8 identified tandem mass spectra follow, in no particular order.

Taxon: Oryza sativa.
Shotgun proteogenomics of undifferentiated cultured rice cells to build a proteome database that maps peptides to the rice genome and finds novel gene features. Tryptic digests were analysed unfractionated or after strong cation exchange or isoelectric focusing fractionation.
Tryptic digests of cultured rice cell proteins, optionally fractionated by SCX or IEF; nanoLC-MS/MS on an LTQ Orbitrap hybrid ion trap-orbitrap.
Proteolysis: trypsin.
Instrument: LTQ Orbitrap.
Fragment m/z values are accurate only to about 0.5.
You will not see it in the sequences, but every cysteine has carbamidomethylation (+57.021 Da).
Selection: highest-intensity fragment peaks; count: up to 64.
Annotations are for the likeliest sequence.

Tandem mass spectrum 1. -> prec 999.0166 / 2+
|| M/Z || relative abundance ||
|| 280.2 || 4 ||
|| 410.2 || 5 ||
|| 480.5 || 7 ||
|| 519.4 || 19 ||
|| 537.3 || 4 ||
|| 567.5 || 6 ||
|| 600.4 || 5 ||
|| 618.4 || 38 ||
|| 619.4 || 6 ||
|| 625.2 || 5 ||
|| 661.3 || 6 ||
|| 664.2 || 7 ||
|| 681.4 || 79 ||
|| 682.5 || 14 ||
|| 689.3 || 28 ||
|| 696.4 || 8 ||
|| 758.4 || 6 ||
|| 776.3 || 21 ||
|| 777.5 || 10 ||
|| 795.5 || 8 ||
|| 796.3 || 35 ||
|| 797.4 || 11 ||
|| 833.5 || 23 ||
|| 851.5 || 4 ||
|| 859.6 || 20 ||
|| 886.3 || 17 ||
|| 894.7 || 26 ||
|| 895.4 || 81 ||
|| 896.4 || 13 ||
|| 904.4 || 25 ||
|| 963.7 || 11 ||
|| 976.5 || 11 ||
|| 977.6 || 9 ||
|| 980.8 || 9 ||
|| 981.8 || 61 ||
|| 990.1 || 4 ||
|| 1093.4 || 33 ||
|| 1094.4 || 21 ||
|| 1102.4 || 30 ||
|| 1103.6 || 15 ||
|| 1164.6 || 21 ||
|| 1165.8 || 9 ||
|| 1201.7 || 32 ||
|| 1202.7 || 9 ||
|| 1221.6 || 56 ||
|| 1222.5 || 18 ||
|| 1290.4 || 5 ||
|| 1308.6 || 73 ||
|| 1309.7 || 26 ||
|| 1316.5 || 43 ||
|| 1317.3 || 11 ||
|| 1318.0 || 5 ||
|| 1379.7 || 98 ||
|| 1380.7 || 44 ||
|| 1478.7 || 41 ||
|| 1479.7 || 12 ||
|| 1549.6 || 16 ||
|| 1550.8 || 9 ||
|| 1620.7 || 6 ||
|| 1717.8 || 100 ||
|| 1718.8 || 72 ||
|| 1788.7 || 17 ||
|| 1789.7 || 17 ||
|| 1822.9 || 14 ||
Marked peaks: 280.2 [b3] | 519.4 [b6] | 567.5 [y5] | 600.4 [b7-H2O] | 618.4 [b7] | 619.4 [b7 M+1] | 661.3 [a8] | 664.2 [y6-NH3] | 681.4 [y6] | 682.5 [y6 M+1] | 689.3 [b8] | 758.4 [b9-H2O] | 776.3 [b9] | 777.5 [b9 M+1] | 796.3 [y7] | 797.4 [y7 M+1] | 833.5 [b10] | 859.6 [y18^2] | 886.3 [b11-H2O or y19-H2O^2] | 895.4 [y8] | 896.4 [y8 M+1] | 904.4 [b11] | 963.7 [y20^2] | 976.5 [y9-H2O] | 990.1 [p-H2O^2] | 1093.4 [y10] | 1094.4 [y10 M+1] | 1102.4 [b13] | 1103.6 [b13 M+1] | 1164.6 [y11] | 1165.8 [y11 M+1] | 1201.7 [b14] | 1202.7 [b14 M+1] | 1221.6 [y12] | 1222.5 [y12 M+1] | 1308.6 [y13] | 1309.7 [y13 M+1] | 1316.5 [b15] | 1317.3 [b15 M+1] | 1379.7 [y14] | 1380.7 [y14 M+1] | 1478.7 [y15] | 1479.7 [y15 M+1] | 1549.6 [y16] | 1550.8 [y16 M+1] | 1620.7 [y17] | 1717.8 [y18] | 1718.8 [y18 M+1] | 1788.7 [y19] | 1789.7 [y19 M+1] | 1822.9 [b20]
Best match: AHAPAAVASGAVVVDNSSAFR, secure, 99%
Source protein: aspartate-semialdehyde dehydrogenase (Os03g0760700, A0A0P0W3B7)

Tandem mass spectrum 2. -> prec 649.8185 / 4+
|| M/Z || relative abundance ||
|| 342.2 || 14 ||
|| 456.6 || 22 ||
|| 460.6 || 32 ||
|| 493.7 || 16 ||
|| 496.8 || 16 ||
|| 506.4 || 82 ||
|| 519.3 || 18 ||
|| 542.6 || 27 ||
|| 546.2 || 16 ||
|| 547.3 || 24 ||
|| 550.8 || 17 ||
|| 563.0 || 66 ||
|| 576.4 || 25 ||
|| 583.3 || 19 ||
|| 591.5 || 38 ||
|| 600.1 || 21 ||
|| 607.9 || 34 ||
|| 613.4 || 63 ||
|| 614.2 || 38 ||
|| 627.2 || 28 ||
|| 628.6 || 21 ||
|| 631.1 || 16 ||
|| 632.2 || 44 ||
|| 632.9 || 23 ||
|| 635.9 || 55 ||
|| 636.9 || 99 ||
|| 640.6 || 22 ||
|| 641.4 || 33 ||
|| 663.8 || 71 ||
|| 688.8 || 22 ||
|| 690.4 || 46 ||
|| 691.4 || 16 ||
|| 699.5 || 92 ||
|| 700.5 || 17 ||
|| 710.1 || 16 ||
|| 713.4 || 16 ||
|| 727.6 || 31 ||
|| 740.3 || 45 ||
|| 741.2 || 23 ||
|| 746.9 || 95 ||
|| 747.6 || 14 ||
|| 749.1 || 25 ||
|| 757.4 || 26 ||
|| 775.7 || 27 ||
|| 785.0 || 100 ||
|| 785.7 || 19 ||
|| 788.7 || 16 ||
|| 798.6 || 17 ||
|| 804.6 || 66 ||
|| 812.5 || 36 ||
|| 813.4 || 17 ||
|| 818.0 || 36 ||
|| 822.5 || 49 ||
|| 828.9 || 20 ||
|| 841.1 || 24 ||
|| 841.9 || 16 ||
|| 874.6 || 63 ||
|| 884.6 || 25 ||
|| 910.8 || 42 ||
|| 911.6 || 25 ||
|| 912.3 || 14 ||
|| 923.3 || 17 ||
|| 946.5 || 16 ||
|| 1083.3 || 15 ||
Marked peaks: 506.4 [y9^2] | 519.3 [y4] | 550.8 [b9^2] | 563.0 [y10^2] | 576.4 [y5] | 613.4 [y11^2] | 631.1 [y17^3] | 635.9 [b11^2] | 663.8 [y12^2] | 699.5 [y13^2] | 713.4 [y6] | 746.9 [y20^3] | 749.1 [y14^2] | 828.9 [y15^2] | 910.8 [y16^2]
Best match: WGDPLHAYCVATTLVAQHGGTWR, secure, 99%

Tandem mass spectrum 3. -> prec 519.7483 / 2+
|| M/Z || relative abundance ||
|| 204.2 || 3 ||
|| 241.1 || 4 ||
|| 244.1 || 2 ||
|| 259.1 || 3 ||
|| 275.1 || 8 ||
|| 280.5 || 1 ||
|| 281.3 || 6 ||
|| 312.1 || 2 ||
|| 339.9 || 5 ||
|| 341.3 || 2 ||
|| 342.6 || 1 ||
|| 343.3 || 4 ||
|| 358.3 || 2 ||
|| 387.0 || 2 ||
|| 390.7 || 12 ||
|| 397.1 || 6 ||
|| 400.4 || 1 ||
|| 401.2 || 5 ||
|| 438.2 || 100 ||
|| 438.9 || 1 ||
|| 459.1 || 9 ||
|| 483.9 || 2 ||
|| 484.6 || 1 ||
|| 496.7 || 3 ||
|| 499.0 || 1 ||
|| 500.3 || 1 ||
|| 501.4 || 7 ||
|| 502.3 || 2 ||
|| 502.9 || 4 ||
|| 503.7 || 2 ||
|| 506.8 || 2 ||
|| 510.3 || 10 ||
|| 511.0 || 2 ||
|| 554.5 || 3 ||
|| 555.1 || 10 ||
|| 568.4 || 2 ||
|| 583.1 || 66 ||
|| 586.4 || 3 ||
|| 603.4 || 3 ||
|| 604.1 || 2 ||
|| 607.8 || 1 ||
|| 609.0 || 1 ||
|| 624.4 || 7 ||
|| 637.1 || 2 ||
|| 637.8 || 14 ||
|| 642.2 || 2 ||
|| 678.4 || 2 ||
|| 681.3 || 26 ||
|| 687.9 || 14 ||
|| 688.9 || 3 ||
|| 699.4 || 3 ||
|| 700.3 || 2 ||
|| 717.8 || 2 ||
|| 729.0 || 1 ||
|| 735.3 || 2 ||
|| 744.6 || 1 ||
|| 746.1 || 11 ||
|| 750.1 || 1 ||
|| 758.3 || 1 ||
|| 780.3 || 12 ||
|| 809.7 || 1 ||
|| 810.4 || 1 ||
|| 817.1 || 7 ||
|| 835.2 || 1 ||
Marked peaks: 204.2 [y2] | 241.1 [b2-H2O] | 259.1 [b2] | 275.1 [y3] | 358.3 [b3] | 390.7 [y7^2] | 397.1 [b4-H2O] | 438.2 [y4] | 583.1 [b5-H2O] | 624.4 [y5] | 681.3 [y6] | 780.3 [y7]
Best match: EEVGWYAGK, secure, 99%

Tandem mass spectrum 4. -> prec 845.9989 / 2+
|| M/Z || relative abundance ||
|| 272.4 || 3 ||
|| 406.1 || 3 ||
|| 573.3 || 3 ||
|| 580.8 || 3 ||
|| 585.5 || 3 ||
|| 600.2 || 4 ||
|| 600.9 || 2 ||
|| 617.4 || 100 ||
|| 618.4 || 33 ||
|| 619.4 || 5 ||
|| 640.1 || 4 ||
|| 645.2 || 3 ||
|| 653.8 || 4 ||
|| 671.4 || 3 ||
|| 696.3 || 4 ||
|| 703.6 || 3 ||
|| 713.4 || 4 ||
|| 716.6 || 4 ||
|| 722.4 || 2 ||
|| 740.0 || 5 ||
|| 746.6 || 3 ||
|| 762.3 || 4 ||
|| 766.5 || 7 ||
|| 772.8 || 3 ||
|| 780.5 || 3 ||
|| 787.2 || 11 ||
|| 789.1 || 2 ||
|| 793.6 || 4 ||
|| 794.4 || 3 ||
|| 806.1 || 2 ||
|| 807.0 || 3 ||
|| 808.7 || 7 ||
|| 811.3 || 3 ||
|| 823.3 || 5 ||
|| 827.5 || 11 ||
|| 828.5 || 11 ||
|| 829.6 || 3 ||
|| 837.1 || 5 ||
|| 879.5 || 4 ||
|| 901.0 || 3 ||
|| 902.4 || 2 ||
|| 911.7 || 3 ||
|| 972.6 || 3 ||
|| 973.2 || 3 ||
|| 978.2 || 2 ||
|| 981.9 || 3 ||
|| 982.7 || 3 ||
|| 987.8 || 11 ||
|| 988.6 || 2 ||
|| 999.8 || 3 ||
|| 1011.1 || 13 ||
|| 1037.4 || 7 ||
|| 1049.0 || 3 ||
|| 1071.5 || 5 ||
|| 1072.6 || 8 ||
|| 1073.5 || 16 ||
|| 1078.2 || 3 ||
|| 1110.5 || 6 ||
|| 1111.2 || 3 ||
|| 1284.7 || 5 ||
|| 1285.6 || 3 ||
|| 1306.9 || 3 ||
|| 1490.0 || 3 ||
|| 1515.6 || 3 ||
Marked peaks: 585.5 [y5] | 713.4 [y7] | 740.0 [y15^2] | 780.5 [b8] | 837.1 [p-H2O^2] | 879.5 [b9] | 911.7 [y9] | 1110.5 [y11] | 1306.9 [b14]
Best match: LVSPALQAVVGAAEIPR, probable, 90%

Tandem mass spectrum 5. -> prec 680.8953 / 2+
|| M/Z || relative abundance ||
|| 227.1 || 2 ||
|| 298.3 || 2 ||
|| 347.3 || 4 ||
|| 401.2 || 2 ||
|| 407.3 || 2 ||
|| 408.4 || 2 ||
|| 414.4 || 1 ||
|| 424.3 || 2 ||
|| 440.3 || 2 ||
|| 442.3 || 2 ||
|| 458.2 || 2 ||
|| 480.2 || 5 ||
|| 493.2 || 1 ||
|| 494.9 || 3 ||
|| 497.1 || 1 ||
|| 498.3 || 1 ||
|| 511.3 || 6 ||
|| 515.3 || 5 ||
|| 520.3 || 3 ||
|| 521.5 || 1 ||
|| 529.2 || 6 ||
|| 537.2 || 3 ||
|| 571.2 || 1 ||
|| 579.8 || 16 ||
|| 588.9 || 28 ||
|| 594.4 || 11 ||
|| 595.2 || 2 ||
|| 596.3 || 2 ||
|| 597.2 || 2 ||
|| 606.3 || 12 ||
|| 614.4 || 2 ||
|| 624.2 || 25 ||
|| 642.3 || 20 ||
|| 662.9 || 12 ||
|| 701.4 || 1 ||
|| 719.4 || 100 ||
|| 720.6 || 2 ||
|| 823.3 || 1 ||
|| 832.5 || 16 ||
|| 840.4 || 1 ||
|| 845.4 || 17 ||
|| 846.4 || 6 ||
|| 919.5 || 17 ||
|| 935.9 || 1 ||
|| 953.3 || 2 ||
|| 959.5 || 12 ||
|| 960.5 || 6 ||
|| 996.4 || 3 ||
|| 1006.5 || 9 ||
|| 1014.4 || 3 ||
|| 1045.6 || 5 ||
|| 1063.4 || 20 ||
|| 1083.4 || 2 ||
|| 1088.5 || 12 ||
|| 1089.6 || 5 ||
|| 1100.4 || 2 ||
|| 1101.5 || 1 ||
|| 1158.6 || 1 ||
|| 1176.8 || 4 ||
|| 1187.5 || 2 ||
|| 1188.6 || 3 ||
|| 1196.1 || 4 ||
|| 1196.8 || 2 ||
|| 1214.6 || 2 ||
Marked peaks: 347.3 [y3] | 424.3 [b5-H2O] | 494.9 [y9-H2O^2] | 511.3 [b6-H2O] | 529.2 [b6] | 579.8 [y11-H2O^2] | 588.9 [y11^2] | 614.4 [a7] | 624.2 [b7-H2O] | 642.3 [b7] | 719.4 [y6] | 720.6 [y6 M+1] | 832.5 [y7] | 919.5 [y8] | 996.4 [b10-H2O] | 1006.5 [y9] | 1014.4 [b10] | 1045.6 [y10-H2O] | 1063.4 [y10] | 1176.8 [y11]
Best match: AILGSSIPFQSLK, secure, 99%

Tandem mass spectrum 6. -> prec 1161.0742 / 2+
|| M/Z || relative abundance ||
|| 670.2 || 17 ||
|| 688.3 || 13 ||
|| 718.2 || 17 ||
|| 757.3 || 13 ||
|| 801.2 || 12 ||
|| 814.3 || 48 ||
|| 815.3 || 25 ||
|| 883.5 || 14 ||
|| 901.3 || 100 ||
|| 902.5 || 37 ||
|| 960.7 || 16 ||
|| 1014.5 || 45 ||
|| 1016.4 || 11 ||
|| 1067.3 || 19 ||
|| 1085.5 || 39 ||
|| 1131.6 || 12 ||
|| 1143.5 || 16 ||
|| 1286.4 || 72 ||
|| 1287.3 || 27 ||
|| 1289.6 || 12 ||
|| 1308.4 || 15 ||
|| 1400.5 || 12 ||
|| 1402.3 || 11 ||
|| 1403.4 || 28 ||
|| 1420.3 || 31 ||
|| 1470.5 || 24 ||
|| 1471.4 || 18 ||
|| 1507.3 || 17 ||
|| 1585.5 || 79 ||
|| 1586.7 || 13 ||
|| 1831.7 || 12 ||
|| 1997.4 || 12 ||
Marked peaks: 670.2 [y6] | 718.2 [b6-H2O] | 757.3 [y7] | 814.3 [y8] | 815.3 [y8 M+1] | 901.3 [y9] | 902.5 [y9 M+1] | 1014.5 [y10] | 1067.3 [y11-H2O] | 1085.5 [y11] | 1286.4 [y13] | 1287.3 [y13 M+1] | 1402.3 [b13-H2O] | 1403.4 [b13-NH3] | 1420.3 [b13] | 1470.5 [y15] | 1471.4 [y15 M+1] | 1507.3 [b14] | 1585.5 [y16] | 1586.7 [y16 M+1] | 1831.7 [y18]
Best match: SESWFVDALNSAISGSLDGIPR, probable, 90%
Source protein: Os01g0139200 protein (Os01g0139200, A0A9K3Y8D8)

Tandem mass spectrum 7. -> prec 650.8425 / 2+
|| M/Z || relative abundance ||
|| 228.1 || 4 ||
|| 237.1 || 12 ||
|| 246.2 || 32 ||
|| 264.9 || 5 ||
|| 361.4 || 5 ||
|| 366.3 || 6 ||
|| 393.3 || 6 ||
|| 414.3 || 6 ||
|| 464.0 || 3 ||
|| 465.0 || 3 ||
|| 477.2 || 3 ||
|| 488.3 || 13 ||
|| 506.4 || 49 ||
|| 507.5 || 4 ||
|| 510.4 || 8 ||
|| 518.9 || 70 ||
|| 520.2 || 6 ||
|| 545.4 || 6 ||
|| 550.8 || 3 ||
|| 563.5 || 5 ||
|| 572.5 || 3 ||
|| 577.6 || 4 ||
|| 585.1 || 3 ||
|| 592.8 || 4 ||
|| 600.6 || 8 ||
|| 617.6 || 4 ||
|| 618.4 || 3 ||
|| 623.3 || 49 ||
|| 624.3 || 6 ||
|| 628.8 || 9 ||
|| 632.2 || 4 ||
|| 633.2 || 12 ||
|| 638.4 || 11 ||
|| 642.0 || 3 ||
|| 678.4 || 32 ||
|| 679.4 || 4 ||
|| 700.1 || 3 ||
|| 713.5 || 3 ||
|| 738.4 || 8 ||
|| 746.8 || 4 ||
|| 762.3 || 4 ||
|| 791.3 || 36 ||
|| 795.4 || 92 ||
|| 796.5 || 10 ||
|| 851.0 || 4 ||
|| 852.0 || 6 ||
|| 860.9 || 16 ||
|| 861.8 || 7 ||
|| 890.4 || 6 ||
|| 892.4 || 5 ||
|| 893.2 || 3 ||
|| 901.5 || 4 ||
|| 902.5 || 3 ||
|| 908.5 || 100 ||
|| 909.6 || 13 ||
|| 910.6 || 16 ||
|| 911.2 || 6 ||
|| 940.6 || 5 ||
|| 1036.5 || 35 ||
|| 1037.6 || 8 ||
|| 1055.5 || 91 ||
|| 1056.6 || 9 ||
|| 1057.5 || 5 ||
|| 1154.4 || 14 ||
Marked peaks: 228.1 [y2-H2O] | 237.1 [a2] | 246.2 [y2] | 361.4 [y3] | 393.3 [b3] | 488.3 [b4-H2O] | 506.4 [b4] | 507.5 [b4 M+1] | 518.9 [y9^2] | 545.4 [b5-H2O] | 563.5 [b5] | 623.3 [y5] | 624.3 [y5 M+1] | 642.0 [p-H2O^2] | 678.4 [b6] | 679.4 [b6 M+1] | 738.4 [y6] | 795.4 [y7] | 796.5 [y7 M+1] | 890.4 [y8-H2O] | 908.5 [y8] | 909.6 [y8 M+1] | 940.6 [b8] | 1036.5 [y9] | 1037.6 [y9 M+1] | 1055.5 [b9] | 1056.6 [b9 M+1]
Best match: TYKIGDYVDVK, secure, 99%
Source protein: Os03g0141000 protein (Os03g0141000, A3ADZ1)

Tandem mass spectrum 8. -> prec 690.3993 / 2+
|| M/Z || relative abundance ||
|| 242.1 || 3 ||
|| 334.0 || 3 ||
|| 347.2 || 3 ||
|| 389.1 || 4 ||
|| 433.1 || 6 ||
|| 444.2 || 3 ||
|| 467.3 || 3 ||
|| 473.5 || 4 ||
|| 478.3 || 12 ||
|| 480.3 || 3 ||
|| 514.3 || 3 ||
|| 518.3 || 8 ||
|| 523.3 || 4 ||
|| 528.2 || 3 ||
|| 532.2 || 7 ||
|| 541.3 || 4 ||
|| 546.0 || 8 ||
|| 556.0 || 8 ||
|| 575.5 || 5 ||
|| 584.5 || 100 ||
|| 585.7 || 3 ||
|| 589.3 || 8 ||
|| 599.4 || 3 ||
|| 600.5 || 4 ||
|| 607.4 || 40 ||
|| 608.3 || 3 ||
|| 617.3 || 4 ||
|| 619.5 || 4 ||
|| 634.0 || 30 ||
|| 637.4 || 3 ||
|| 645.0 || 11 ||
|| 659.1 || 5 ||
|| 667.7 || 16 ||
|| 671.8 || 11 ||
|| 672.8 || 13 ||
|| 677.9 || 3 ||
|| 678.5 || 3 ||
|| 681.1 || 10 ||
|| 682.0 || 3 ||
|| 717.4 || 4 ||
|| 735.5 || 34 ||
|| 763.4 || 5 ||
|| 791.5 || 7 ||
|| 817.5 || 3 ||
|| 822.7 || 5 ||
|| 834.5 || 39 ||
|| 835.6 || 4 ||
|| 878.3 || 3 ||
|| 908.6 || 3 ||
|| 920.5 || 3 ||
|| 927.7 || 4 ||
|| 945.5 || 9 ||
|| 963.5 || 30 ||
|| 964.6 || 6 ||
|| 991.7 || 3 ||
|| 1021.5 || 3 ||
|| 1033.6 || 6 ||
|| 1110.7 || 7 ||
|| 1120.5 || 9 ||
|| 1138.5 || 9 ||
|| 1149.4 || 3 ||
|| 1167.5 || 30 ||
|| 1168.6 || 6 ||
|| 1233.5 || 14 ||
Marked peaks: 347.2 [y3] | 389.1 [a4] | 518.3 [a5] | 528.2 [b5-H2O] | 556.0 [y9^2] | 584.5 [y10^2] | 589.3 [y5-H2O] | 607.4 [y5] | 608.3 [y5 M+1] | 634.0 [y11^2] | 645.0 [b6] | 681.1 [p-H2O^2] | 717.4 [y6-H2O] | 735.5 [y6] | 817.5 [y7-NH3] | 834.5 [y7] | 835.6 [y7 M+1] | 945.5 [y8-H2O] | 963.5 [y8] | 964.6 [y8 M+1] | 1033.6 [b9] | 1110.7 [y9] | 1120.5 [b10] | 1167.5 [y10] | 1168.6 [y10 M+1] | 1233.5 [b11]
Best match: IVGFEVKPYSIK, secure, 99%